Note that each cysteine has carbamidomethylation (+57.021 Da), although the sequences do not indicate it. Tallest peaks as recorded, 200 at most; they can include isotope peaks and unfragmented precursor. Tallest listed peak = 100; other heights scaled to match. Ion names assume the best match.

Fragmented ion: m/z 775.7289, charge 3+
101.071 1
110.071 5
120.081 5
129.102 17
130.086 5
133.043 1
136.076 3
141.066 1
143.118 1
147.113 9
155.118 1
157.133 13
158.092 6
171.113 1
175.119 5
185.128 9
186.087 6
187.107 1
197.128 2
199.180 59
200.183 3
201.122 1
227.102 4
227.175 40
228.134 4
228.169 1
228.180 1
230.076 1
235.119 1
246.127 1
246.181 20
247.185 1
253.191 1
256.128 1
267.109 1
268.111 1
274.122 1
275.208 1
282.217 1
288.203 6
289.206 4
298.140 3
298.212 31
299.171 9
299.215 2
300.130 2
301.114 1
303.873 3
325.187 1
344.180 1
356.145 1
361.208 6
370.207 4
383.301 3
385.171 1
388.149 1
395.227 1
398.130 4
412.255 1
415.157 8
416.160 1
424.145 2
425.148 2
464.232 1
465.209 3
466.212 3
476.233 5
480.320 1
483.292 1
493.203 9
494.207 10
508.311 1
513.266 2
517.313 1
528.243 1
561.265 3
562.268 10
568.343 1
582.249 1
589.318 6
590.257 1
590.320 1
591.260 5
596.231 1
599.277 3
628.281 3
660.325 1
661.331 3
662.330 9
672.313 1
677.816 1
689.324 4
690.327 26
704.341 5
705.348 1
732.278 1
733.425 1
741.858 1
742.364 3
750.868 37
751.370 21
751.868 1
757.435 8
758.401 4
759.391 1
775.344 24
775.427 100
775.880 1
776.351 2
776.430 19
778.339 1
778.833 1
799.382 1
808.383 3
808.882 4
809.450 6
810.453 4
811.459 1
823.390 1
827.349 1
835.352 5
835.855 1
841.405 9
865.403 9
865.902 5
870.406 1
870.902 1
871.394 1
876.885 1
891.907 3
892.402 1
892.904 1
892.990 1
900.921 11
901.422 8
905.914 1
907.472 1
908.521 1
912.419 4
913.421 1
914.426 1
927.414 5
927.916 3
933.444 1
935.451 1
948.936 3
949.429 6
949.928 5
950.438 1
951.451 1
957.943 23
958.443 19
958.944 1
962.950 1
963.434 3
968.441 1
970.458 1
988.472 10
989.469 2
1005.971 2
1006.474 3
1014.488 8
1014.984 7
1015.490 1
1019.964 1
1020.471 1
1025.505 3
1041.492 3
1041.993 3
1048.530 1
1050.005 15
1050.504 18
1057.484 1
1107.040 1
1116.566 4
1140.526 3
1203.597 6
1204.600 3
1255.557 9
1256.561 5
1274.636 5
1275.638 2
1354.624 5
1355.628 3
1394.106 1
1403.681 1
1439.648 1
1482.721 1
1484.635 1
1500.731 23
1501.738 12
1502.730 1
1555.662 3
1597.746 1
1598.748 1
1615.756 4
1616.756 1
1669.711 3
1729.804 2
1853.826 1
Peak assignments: 110.071 is immonium H, 120.081 is immonium F, 129.102 is y1-H2O, 130.086 is y1-NH3, 147.113 is y1, 157.133 is IA-CO internal, 158.092 is NA-CO internal, 185.128 is IA internal, 186.087 is NA internal, 199.180 is a2, 200.183 is a2 M+1, 227.102 is PE internal, 227.175 is b2, 228.134 is IN internal, 228.169 is y2-H2O, 228.180 is b2 M+1, 230.076 is ND internal, 246.181 is y2, 247.185 is y2 M+1, 298.140 is PEA internal, 298.212 is b3, 299.171 is AIN internal, 299.215 is b3 M+1, 300.130 is NAN internal, 301.114 is AND internal, 344.180 is y3-NH3, 361.208 is y3, 370.207 is AINA internal, 385.171 is PEAS internal, 412.255 is IAIN internal, 415.157 is NAND internal, 416.160 is NAND internal M+1, 476.233 is y4, 508.311 is b5-NH3, 513.266 is PEASK internal, 589.318 is y5, 590.320 is y5 M+1, 704.341 is y6, 705.348 is y6 M+1, 741.858 is y13-H2O++, 750.868 is y13++, 751.370 is y13++ M+1, 751.868 is y13++ M+2, 799.382 is y14-H2O++, 808.383 is y14++, 808.882 is y14++ M+1, 823.390 is y7-H2O, 841.405 is y7, 865.403 is y15++, 865.902 is y15++ M+1, 900.921 is y16++, 901.422 is y16++ M+1, 948.936 is y17-H2O++, 949.429 is y17-NH3++, 949.928 is y17-NH3++ M+1, 950.438 is y17-NH3++ M+2, 957.943 is y17++, 958.443 is y17++ M+1, 958.944 is y17++ M+2, 970.458 is y8-H2O, 988.472 is y8, 989.469 is y8 M+1, 1005.971 is y18-NH3++, 1006.474 is y18-NH3++ M+1, 1014.488 is y18++, 1014.984 is y18++ M+1, 1015.490 is y18++ M+2, 1041.492 is y19-NH3++, 1041.993 is y19-NH3++ M+1, 1050.005 is y19++, 1050.504 is y19++ M+1, 1116.566 is y9, 1203.597 is y10, 1204.600 is y10 M+1, 1274.636 is y11, 1275.638 is y11 M+1, 1403.681 is y12, 1482.721 is y13-H2O, 1500.731 is y13, 1501.738 is y13 M+1, 1502.730 is y13 M+2, 1597.746 is y14-H2O, 1598.748 is y14-H2O M+1, 1615.756 is y14, 1616.756 is y14 M+1, 1729.804 is y15
Possible identities:
1) LIAINANDPEASKFHDIDDVK | 99%
Modified residues: none
Elemental formula: C102H161N27O35
Error: +0.0 ppm
Share of listed intensity explained: 59%
Bond coverage: 19 of 20
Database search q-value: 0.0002
Organism: Homo sapiens

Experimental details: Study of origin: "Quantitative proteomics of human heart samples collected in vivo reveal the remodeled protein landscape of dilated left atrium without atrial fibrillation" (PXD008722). The sample material stems from Homo sapiens. Experimental condition: material: right atrium biopsy; clinical group: mitral valve regurgitation; fraction: 9. The proteins had been digested by trypsin. Mass spectrometer Q Exactive, fragmentation HCD.